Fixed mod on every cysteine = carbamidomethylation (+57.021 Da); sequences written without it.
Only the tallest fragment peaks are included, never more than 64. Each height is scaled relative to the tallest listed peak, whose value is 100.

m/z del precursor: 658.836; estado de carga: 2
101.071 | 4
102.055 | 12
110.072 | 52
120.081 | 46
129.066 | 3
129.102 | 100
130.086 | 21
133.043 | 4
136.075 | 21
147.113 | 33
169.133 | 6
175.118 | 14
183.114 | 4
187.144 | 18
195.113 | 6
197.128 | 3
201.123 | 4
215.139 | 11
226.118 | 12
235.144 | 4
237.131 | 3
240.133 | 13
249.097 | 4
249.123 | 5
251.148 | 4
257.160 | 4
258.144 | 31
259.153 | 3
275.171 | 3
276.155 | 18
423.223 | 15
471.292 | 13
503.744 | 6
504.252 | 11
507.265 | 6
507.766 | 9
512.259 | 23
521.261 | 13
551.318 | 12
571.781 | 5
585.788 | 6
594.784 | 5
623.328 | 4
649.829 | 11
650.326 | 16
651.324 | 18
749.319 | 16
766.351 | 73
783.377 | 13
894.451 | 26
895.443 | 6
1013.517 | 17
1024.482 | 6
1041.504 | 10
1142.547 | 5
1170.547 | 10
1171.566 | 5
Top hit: RFEAFDKFEK
Probability: 0.99
Modified residues: none | Molecular formula: C62H89N15O17 | Monoisotopic mass: 1315.6561 Da | Share of listed intensity explained: 68% | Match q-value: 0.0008 | From protein: Uncharacterized protein (DPMN_031324, A0A9D4RH80) | Protein's organism: Dreissena polymorpha | Precursor neutral mass: 1315.657 Da | Order not shown by the fragments: R1-A4
Fragment annotation: y1-H2O 129.102 | b6 766.351 | immonium F 120.081 | y1 147.113 | y2-H2O 258.144 | b7 894.451 | b8-H2O(2+) 512.259 | y1-NH3 130.086 | b5 651.324 | y2 276.155 | a8 1013.517 | precursor-NH3(2+) 650.326 | b6-NH3 749.319 | y3 423.223 | b8(2+) 521.261 | y4 551.318 | immonium E 102.055 | b4 504.252 | precursor-H2O(2+) 649.829 | b9 1170.547 | b8 1041.504 | b9(2+) 585.788 | b8-NH3 1024.482 | y9-H2O(2+) 571.781 | y9-H2O 1142.547 | a5 623.328

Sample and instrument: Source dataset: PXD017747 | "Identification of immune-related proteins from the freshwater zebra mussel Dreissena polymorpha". Organism of origin: Dreissena polymorpha. Peptides were generated by digestion with trypsin. Analysis was carried out on Q Exactive HF.